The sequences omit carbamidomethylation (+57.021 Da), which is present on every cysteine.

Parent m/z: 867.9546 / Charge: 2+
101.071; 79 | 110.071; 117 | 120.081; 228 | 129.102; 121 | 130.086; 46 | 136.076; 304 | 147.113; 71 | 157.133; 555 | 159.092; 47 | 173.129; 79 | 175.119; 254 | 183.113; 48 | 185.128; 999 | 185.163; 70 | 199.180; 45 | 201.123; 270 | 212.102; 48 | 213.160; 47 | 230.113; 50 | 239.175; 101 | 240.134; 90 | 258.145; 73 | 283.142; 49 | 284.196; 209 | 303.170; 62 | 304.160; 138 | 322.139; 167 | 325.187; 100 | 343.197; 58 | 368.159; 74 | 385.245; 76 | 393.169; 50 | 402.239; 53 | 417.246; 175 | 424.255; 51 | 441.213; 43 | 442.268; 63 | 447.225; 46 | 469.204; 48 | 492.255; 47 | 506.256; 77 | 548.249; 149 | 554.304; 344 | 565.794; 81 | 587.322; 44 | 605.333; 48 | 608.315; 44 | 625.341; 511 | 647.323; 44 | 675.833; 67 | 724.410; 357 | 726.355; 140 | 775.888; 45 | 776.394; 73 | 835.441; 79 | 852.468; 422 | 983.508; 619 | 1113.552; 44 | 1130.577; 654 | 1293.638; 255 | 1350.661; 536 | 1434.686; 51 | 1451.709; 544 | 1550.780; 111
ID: ALVTGYFMQVAHLER - very high
Theoretical neutral mass: 1733.8923 Da | Mass error: +1.3 ppm | Explained intensity: 89% | Bonds covered: 13 of 14 | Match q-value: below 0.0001 | Species: Homo sapiens | Measured neutral mass: 1733.895 Da | Order not shown by the fragments: A1-L2
Fragment matches:
mz,ion
175.119,y1
304.160,y2
417.246,y3
554.304,y4
625.341,y5
724.410,y6
852.468,y7
983.508,y8
492.255,y8++
1130.577,y9
565.794,y9++
1293.638,y10
647.323,y10++
1350.661,y11
675.833,y11++
1451.709,y12
726.355,y12++
1550.780,y13
775.888,y13++
185.128,b2
284.196,b3
385.245,b4
442.268,b5
605.333,b6
608.315,y5-NH3
835.441,y7-NH3
1113.552,y9-NH3
1434.686,y12-NH3
424.255,b5-H2O
587.322,b6-H2O
157.133,a2
173.129,int. VT-CO
183.113,int. VT-H2O
185.163,int. LV-CO
201.123,int. VT
213.160,int. LV
240.134,int. VTG-H2O
258.145,int. VTG
322.139,int. TGY
368.159,int. GYF
469.204,int. TGYF
101.071,Imm-Q
110.071,Imm-H
120.081,Imm-F
136.076,Imm-Y
776.394,y13++ 13C

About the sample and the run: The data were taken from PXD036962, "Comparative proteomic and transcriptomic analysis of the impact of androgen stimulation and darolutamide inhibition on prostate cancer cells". The specimen is from Homo sapiens. The sample: strain: VCaP; material: prostate cancer cell line. Proteolysis: trypsin. Instrument: Q Exactive Plus (fragmentation by HCD).